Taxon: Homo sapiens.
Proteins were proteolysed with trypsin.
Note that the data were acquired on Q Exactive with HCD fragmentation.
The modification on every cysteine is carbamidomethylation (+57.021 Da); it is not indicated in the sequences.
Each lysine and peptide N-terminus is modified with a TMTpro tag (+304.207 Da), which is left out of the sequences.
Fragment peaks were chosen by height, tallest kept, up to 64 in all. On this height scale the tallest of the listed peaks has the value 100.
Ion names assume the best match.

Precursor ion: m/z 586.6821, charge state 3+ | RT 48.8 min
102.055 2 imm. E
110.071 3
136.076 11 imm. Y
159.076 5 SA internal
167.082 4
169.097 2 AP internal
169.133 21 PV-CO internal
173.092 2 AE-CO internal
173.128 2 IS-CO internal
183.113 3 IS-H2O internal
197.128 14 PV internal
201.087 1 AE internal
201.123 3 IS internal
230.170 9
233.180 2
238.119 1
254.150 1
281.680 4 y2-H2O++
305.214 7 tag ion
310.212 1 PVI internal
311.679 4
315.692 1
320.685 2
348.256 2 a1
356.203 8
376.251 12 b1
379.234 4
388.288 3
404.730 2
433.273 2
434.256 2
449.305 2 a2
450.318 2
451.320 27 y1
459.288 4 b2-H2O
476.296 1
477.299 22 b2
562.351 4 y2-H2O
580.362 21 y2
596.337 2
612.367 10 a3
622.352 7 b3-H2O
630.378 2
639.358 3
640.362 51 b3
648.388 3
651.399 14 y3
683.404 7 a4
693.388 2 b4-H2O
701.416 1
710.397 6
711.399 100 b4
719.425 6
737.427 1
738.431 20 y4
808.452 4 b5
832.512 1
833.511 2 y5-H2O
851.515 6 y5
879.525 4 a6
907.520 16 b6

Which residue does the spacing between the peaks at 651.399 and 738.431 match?
The match is serine (S): gap 87.032, residue mass 87.032.

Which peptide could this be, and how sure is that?
- ATYAPVISAEK, 99%

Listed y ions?
y1, y2, y3, y4 and y5.

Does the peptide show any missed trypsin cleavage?
None were missed.

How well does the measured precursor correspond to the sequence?
The expected m/z is 586.6813, making the error +1.4 ppm.

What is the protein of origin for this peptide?
Tubulin alpha-1A chain (TUBA1A, Q71U36), residues 270 to 280 (other genes whose proteins hold it: 5).